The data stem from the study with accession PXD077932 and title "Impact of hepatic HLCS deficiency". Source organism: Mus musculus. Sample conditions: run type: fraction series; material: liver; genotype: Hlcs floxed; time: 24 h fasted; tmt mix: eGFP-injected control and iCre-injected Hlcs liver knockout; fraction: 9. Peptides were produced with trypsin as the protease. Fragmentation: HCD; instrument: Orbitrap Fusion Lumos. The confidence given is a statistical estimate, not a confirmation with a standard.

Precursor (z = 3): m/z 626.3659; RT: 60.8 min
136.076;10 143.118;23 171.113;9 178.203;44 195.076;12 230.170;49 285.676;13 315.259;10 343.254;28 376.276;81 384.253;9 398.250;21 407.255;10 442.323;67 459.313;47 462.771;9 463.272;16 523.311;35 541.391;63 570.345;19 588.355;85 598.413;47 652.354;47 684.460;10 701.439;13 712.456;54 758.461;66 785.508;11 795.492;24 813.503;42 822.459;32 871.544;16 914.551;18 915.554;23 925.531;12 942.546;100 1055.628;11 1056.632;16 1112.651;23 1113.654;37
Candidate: (tmt)-LVVGNTEIGIEM(ox)K(tmt)
Assignment confidence: almost certain
Mods: a TMT 6/10/11-plex tag on the N-terminus, oxidation on M12 and a TMT 6/10/11-plex tag on K13
Error: +0.7 ppm
Matched intensity: 80%
Cleavages seen: 12 of 12
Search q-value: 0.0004
Protein match: Xanthine dehydrogenase/oxidase (Xdh, Q00519)
Residues whose order the peaks leave open: none
Annotation:
143.118: int. IG-CO
171.113: int. IG
230.170: cleaved tag
315.259: a1+
343.254: b1+
376.276: y1+
442.323: b2+
459.313: y2-CH4SO+
523.311: y2+
541.391: b3+
588.355: y3-CH4SO+
598.413: b4+
652.354: y3+
684.460: a5+
701.439: y4-CH4SO+
712.456: b5+
758.461: y5-CH4SO+
785.508: a6+
795.492: b6-H2O+
813.503: b6+
822.459: y5+
871.544: y6-CH4SO+
914.551: a7+
942.546: b7+
1055.628: b8+
1112.651: b9+